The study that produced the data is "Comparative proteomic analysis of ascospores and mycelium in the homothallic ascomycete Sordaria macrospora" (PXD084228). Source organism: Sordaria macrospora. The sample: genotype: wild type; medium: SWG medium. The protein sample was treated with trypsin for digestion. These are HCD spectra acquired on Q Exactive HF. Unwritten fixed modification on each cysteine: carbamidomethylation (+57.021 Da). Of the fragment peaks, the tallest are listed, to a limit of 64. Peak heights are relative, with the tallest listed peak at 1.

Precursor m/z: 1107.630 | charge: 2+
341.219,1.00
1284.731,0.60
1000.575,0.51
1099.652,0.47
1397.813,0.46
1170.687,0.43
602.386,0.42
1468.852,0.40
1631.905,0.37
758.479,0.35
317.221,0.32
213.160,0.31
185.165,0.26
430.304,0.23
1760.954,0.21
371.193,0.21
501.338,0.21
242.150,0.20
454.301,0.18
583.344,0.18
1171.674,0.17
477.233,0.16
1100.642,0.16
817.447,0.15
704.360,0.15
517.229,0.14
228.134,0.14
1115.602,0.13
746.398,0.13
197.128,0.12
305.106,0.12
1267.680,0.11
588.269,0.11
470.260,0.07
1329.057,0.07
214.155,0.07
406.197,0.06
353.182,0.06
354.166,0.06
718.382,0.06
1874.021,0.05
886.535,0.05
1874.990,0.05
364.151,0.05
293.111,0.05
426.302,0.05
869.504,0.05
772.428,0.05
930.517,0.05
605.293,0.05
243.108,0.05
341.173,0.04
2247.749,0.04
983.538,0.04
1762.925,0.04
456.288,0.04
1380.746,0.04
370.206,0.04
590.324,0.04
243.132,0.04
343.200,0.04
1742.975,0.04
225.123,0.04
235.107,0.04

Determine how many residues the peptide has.
21 residues long.

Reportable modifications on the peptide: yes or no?
No, there is none to report.

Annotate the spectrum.
y3 +GIK 317.221, y4 +L 430.304, y5 +A 501.338, y6 +T 602.386, y8 +GV 758.479, y9 +Q 886.535, y10 +N 1000.575, y11 +V 1099.652, y12 +A 1170.687, y13 +N 1284.731, y14 +L 1397.813, y15 +A 1468.852, y16 +Y 1631.905, y17 +E 1760.954, y18 +I 1874.021, b2 +LV 213.160, b3 +Q 341.219, b4 +I 454.301, b5 +E 583.344, b6 +Y 746.398, b7 +A 817.447, b8 +L 930.517, b10 +NA 1115.602, y9-NH3 869.504, y10-NH3 983.538, y13-NH3 1267.680, y17-H2O 1742.975, a2 185.165, internal-QI-CO 214.155, internal-IE-H2O 225.123, internal-VQ 228.134, internal-YA 235.107, internal-QI 242.150, internal-NQ 243.108, internal-IE 243.132, internal-EY 293.111, internal-TALG 343.200, internal-QIE-H2O 353.182, internal-EYA 364.151, internal-ALNA 370.206, internal-QIE 371.193, internal-IEY 406.197, internal-VQIE 470.260, internal-IEYA 477.233

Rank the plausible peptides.
LVQIEYALNAVNQGVTALGIK - confident, 99%

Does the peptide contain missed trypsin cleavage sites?
Missed sites: 0.

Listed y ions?
y3, y4, y5, y6, y8, y9, y10, y11, y12, y13, y14, y15, y16, y17 and y18.

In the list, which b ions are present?
b2, b3, b4, b5, b6, b7, b8 and b10.